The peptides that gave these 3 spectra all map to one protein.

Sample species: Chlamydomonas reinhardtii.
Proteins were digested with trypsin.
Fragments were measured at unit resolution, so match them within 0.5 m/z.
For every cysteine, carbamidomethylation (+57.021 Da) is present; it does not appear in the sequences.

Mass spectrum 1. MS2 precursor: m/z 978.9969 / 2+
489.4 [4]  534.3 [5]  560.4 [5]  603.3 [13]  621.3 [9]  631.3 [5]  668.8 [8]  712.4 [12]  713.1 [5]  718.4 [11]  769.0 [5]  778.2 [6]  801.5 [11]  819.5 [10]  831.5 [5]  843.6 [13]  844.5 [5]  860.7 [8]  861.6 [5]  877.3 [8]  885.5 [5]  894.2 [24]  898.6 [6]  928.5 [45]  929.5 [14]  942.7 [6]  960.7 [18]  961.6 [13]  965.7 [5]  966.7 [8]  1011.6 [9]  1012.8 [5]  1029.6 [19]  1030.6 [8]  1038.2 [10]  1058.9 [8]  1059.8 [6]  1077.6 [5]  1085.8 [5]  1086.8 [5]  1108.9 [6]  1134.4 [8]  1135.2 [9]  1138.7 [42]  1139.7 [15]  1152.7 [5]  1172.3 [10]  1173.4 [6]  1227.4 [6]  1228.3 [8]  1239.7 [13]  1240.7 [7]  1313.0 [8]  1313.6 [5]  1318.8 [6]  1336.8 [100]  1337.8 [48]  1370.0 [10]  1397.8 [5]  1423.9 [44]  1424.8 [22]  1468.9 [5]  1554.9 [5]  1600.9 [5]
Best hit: AVTMMSPTPLPLSAADAQR [0.99]
Fragment matches: y13 = 1336.8, y13 M+1 = 1337.8, y9 = 928.5, y14 = 1423.9, y11 = 1138.7, y17^2 = 894.2, y14 M+1 = 1424.8, b10 = 1029.6, y11 M+1 = 1139.7, y9 M+1 = 929.5, b6-H2O = 603.3, y12 or b12 = 1239.7, y16^2 = 843.6, y14^2 = 712.4, y7 or b7 = 718.4, b8-H2O = 801.5, b8 = 819.5, b6 = 621.3, b10-H2O = 1011.6, y13^2 = 668.8, b10 M+1 = 1030.6, y13-H2O = 1318.8, b9-H2O = 898.6, y15^2 = 778.2, y15-H2O^2 = 769.0, b5 = 534.3, b10-H2O M+1 = 1012.8, y15 = 1554.9, y5 = 560.4, b14 = 1397.8, y6 = 631.3, y8 = 831.5, b15 = 1468.9, y4 = 489.4

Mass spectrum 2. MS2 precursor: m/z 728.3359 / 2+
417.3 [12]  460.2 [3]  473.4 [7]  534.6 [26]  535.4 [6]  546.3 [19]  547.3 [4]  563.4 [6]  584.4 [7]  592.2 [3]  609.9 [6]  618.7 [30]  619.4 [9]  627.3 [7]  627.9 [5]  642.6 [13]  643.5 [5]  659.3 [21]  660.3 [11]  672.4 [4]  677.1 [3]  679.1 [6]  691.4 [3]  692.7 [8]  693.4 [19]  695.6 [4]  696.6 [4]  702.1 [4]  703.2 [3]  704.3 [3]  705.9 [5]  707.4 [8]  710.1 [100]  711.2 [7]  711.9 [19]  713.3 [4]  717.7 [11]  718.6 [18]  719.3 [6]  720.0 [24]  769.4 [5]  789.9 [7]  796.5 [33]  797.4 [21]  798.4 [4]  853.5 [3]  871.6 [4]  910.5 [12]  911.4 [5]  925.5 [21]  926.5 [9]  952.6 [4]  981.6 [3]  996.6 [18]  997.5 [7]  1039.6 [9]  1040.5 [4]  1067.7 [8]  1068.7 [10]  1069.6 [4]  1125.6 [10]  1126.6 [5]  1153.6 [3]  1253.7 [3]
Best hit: AMQEAEHLENQR [0.99]
Fragment matches: y6 = 796.5, y5 = 659.3, y7 = 925.5, y4 = 546.3, y8 = 996.6, y3 = 417.3, b8 = 910.5, b6 = 660.3, y9 = 1125.6, b9 = 1039.6, y7 M+1 = 926.5, y10^2 = 627.3, y8 M+1 = 997.5, y9^2 = 563.4, p-H2O^2 = 719.3, y9 M+1 = 1126.6, a7 = 769.4, b8 M+1 = 911.4, y4 M+1 = 547.3, b9 M+1 = 1040.5, b10 = 1153.6, b4 = 460.2

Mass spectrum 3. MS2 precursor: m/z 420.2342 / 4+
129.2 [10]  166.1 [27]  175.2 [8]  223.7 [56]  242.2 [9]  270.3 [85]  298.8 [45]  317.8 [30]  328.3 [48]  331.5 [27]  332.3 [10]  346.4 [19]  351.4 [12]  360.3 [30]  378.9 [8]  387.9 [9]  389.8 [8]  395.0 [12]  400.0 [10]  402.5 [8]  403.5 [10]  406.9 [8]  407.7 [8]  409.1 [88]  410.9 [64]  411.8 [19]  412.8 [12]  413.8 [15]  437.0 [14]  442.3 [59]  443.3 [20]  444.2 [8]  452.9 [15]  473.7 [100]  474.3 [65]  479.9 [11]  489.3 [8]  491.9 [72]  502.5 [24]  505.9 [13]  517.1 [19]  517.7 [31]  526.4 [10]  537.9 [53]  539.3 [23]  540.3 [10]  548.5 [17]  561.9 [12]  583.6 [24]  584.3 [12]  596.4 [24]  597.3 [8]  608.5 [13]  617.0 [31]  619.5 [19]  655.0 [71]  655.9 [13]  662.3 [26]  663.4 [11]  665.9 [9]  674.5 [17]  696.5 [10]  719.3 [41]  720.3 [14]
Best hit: KLQAAALHAQAEDRR [0.99]
Fragment matches: y8^2 = 491.9, y12^2 = 655.0, y3^2 = 223.7, y8^3 = 328.3, y13^2 = 719.3, b12^2 = 617.0, b10^2 = 517.1, y11^2 = 619.5, b13^2 = 674.5, y9^2 = 548.5, b9^2 = 452.9, b7 = 696.5, y6^2 = 387.9, b2 = 242.2, y1 = 175.2, y10^3 = 389.8

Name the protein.
Eukaryotic translation initiation factor 3 subunit A (CHLRE_13g564250v5, A0A2K3CZ51).

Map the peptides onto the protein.
AVTMMSPTPLPLSAADAQR (543-561), AMQEAEHLENQR (597-608), KLQAAALHAQAEDRR (609-623).

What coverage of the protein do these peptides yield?
4% (46 of 1033 residues).